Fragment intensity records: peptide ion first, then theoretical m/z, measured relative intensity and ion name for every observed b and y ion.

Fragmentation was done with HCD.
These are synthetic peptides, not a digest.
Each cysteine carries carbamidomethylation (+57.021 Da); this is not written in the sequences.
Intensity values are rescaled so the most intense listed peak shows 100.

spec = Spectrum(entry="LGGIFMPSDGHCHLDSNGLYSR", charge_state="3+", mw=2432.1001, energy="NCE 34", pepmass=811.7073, x=[171.113, 175.119, 228.134, 262.151, 341.218, 425.214, 595.320, 709.363, 729.831, 758.341, 796.395, 907.897, 911.422, 973.418, 1024.506, 1046.952, 1161.565, 1321.595, 1717.735], i=[30, 27, 100, 13, 19, 8, 13, 17, 8, 12, 50, 77, 38, 9, 23, 16, 50, 30, 7], ion=["b2", "y1", "b3", "y2", "b4", "y3", "y5", "y6", "y12^2", "y13^2", "y7", "y16^2", "y8", "y17^2", "y9", "y18^2", "y10", "y11", "y15"])

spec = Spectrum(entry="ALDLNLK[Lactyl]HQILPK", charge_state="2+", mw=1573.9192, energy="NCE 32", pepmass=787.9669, x=[147.113, 185.128, 244.166, 300.155, 357.250, 368.229, 413.239, 468.287, 470.334, 489.274, 524.829, 527.282, 553.304, 581.851, 598.392, 609.846, 638.393, 640.366, 695.906, 735.451, 752.448, 935.567, 977.541, 1048.651, 1105.600, 1162.694, 1218.684, 1331.768, 1390.805, 1428.821], i=[18, 17, 100, 38, 15, 1, 5, 1, 2, 1, 1, 7, 3, 3, 5, 2, 2, 5, 3, 15, 3, 9, 7, 5, 17, 13, 18, 18, 3, 1], ion=["y1", "b2", "y2", "b3", "y3", "y6^2", "b4", "y7^2", "y4", "b8^2", "y8^2", "b5", "b9^2", "y9^2", "y5", "b10^2", "y10^2", "b6", "y11^2", "y6", "y12^2", "y7", "b8", "y8", "b9", "y9", "b10", "b11", "y11", "b12"])

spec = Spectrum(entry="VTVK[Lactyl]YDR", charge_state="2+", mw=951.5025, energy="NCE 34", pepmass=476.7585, x=[175.119, 201.123, 290.146, 300.192, 327.166, 376.701, 453.209, 653.325, 752.394, 853.441], i=[55, 44, 7, 10, 10, 10, 51, 98, 100, 66], ion=["y1", "b2", "y2", "b3", "y4^2", "y5^2", "y3", "y4", "y5", "y6"])

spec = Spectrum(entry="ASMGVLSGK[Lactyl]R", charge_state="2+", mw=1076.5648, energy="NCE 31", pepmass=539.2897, x=[159.076, 175.119, 290.117, 316.690, 347.138, 366.224, 375.235, 394.735, 432.257, 446.207, 452.234, 460.255, 519.289, 559.291, 632.373, 703.344, 731.441, 788.462, 919.503, 1006.535], i=[19, 15, 1, 3, 17, 4, 2, 1, 16, 10, 1, 2, 62, 1, 100, 1, 19, 66, 14, 2], ion=["b2", "y1", "b3", "y5^2", "b4", "y6^2", "y2", "y7^2", "y3", "b5", "b9^2", "y8^2", "y4", "b6", "y5", "b8", "y6", "y7", "y8", "y9"])